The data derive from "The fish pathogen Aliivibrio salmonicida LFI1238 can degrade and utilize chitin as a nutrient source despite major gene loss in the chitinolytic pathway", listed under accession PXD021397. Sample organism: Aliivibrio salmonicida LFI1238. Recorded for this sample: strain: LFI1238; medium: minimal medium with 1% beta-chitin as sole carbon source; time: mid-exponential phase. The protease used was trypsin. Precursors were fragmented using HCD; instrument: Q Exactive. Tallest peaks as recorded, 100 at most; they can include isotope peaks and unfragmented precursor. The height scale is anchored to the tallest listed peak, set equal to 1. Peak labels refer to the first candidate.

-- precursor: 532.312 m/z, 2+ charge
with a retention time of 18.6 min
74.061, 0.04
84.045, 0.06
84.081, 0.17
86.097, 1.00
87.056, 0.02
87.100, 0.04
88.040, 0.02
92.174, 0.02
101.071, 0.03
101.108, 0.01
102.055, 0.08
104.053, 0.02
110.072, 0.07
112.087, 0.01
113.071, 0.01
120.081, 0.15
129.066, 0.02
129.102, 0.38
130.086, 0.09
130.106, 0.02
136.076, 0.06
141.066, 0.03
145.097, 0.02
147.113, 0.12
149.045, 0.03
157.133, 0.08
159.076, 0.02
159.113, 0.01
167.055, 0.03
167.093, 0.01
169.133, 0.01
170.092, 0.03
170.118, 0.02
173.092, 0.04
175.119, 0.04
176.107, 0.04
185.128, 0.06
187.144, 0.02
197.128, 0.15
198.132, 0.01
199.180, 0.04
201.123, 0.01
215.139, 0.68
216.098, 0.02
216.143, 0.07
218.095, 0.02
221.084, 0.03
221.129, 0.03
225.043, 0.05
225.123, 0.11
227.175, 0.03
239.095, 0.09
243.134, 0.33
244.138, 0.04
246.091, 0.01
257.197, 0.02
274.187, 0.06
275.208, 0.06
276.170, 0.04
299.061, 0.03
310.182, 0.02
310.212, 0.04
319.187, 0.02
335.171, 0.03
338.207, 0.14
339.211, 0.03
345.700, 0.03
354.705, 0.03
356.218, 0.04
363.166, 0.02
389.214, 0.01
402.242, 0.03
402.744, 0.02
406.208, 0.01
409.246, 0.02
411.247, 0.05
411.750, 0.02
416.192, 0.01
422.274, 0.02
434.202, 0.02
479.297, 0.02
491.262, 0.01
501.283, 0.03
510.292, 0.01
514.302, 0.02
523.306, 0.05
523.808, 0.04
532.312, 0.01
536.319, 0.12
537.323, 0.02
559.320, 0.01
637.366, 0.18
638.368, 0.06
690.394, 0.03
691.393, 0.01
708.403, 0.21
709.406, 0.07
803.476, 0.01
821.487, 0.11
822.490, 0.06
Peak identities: 74.061 immonium T | 84.045 immonium E-H2O | 84.081 immonium K-NH3 | 86.097 immonium L/I | 87.100 immonium L/I 13C | 101.108 immonium K | 102.055 a1 | 120.081 immonium F | 129.102 y1-H2O | 130.086 y1-NH3 | 130.106 y1-H2O 13C | 141.066 int TG-H2O | 145.097 int AT-CO | 147.113 y1 | 157.133 int LA-CO | 159.076 int TG | 173.092 int AT | 185.128 int LA | 199.180 int LL-CO | 215.139 a2 | 216.098 int TGG | 216.143 a2 13C | 225.123 b2-H2O | 227.175 int LL | 243.134 b2 | 244.138 b2 13C | 257.197 y2-H2O | 275.208 y2 | 276.170 int FK | 310.182 y6-H2O++ | 319.187 y6++ | 338.207 b3-H2O | 339.211 b3-H2O 13C | 345.700 y7-H2O++ | 354.705 y7++ | 356.218 b3 | 363.166 int TGGF | 402.242 y8-H2O++ | 402.744 y8-H2O++ 13C | 409.246 b4-H2O | 411.247 y8++ | 411.750 y8++ 13C | 422.274 y3 | 479.297 y4 | 510.292 b5-H2O | 523.306 precursor-H2O++ | 523.808 precursor-H2O++ 13C | 532.312 precursor++ | 536.319 y5 | 537.323 y5 13C | 637.366 y6 | 638.368 y6 13C | 690.394 y7-H2O | 691.393 y7-H2O 13C | 708.403 y7 | 709.406 y7 13C | 803.476 y8-H2O | 821.487 y8 | 822.490 y8 13C
What it could be:
1. ELLATGGFKK, probability 99%
Chemical formula: C49H82N12O14
Calculated monoisotopic mass: 1062.6073 Da
Share of listed intensity explained: 81%
Cleavages seen: 8 of 9
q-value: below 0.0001
Source protein: Type II/III secretion system protein (VSAL_II0369, B6EQZ3)
Protein positions: 436-445
Organism: Aliivibrio salmonicida
Precursor neutral mass: 1062.609 Da